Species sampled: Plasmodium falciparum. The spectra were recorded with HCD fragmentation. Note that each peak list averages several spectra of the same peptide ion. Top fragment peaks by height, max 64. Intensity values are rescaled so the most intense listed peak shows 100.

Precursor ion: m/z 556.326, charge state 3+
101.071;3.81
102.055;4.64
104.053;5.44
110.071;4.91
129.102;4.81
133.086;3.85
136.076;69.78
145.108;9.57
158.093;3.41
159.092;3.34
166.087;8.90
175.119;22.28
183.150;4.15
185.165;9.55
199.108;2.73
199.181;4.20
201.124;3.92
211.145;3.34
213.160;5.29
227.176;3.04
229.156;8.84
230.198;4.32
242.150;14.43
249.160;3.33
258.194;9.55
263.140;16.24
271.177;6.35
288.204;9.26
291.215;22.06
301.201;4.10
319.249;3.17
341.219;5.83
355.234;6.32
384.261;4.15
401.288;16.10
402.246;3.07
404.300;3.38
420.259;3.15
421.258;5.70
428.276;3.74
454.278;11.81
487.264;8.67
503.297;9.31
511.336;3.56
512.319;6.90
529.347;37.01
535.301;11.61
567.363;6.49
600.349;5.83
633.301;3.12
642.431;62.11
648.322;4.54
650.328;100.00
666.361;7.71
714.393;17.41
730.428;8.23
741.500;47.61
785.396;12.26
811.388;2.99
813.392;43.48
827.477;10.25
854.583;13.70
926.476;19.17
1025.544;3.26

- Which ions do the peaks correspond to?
  y1 (175.119); y2 (288.204); y3 (401.288); y4 (529.347); y5 (642.431); y6 (741.500); y7 (854.583); b1 (258.194); b2 (421.258); b3 (535.301); b4 (650.328); b5 (813.392); b6 (926.476); b7 (1025.544); y1-NH3 (158.093); y2-NH3 (271.177); y3-NH3 (384.261); y4-H2O (511.336); y4-NH3 (512.319); b4-NH3 (633.301); a1 (230.198); a5 (785.396); internal LV-CO (185.165); internal LI-CO (199.181); internal LV (213.160); internal LI (227.176); internal LQ (242.150); internal VLQ (341.219); internal LQL (355.234); Imm-Q (101.071); Imm-Y (136.076); tag ion (145.108)

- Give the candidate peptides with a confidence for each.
  (itraq4)-IYNDYLVLQLIR - almost certain